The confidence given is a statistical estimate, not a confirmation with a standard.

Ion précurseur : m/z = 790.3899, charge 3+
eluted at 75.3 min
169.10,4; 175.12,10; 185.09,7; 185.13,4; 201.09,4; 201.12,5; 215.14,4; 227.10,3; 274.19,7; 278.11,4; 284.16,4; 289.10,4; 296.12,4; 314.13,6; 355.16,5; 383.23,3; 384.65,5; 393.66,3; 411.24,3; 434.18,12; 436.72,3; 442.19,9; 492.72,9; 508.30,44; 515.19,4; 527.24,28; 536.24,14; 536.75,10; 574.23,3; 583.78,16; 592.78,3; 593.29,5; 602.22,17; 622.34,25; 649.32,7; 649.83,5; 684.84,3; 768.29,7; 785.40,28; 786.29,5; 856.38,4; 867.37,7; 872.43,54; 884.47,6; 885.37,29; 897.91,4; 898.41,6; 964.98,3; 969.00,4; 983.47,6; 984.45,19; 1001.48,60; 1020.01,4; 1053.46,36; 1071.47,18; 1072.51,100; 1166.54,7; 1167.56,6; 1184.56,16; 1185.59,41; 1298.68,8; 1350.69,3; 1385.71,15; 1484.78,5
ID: SPEQC[+57.0215]PSVVSLLAESYNPHVR
ID confidence: medium, 70%
Other candidates: PSEQC[+57.0215]PSVVSLLAESYNPHVR [very low, 30%]
Two adjacent residues could be the other way round.
Observed mass: 2368.148 Da
Fragment assignments (best match): 1072.51 (y9), 1001.48 (y8), 872.43 (y7), 508.30 (y4), 1185.59 (y10), 1053.46 (b10-H2O), 885.37 (b8), 785.40 (y6), 622.34 (y5), 984.45 (b9), 1071.47 (b10), 602.22 (b5), 1184.56 (b11), 1385.71 (y12), 175.12 (y1), 442.19 (b4), 492.72 (y8-NH3^2+), 1298.68 (y11), 1166.54 (b11-H2O), 274.19 (y2), 185.09 (b2), 768.29 (b7-H2O), 884.47 (y16^2+), 314.13 (b3), 983.47 (y8-H2O), 1484.78 (y13), 201.12 (internal SL), 355.16 (internal PEQ), 185.13 (internal LA), 289.10 (internal QC[+57.0215]), 515.19 (internal PEQC[+57.0215]), 201.09 (internal AE), 1020.01 (y18-NH3^2+), 296.12 (b3-H2O), 284.16 (internal PSV), 278.11 (internal YN), 436.72 (y7^2+), 227.10 (internal PE), 383.23 (internal PSVV), 574.23 (a5), 684.84 (y12-NH3^2+), 411.24 (y3)

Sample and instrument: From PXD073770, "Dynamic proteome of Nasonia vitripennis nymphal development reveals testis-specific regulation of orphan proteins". The sample originates from Nasonia vitripennis. Enzyme: trypsin. Recorded on Q Exactive HF.